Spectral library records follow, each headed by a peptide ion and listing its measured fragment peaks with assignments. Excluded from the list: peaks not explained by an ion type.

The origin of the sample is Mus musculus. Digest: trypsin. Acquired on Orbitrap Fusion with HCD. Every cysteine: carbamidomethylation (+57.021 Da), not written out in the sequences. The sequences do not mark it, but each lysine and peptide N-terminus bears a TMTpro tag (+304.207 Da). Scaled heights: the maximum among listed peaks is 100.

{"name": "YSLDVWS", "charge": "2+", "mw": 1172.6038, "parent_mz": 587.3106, "mz_values": [136.0761,159.0921,292.1299,305.2158,440.2854,468.2800,537.3021,555.3116,640.4005,650.3877,668.3962,783.4231,854.4962,882.4910], "intensity_values": [1.5,73.3,5.1,2.5,3.2,9.1,2.4,10.6,1.7,1.4,6.9,100.0,6.7,17.3], "annotation": ["Y immonium","W immonium","y2","whole tag","a1","b1","b2-H2O","b2","a3","b3-H2O","b3","b4","a5","b5"]}
How sure: 98%

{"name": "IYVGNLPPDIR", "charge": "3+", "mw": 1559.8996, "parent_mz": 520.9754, "mz_values": [136.0760,172.0718,175.1192,288.2037,299.1720,305.2156,390.3052,418.3002,500.2841,553.3689,581.3640,597.3366,680.4329,737.4540,851.4968,881.4845], "intensity_values": [21.9,8.1,19.3,100.0,19.9,22.5,12.7,50.0,22.8,10.9,87.2,68.8,20.3,24.3,42.3,7.7], "annotation": ["Y immonium","internal-GN","y1","y2","y5^2","whole tag","a1","b1","y4","a2","b2","y5","b3","b4","b5","y8"]}
How sure: 99%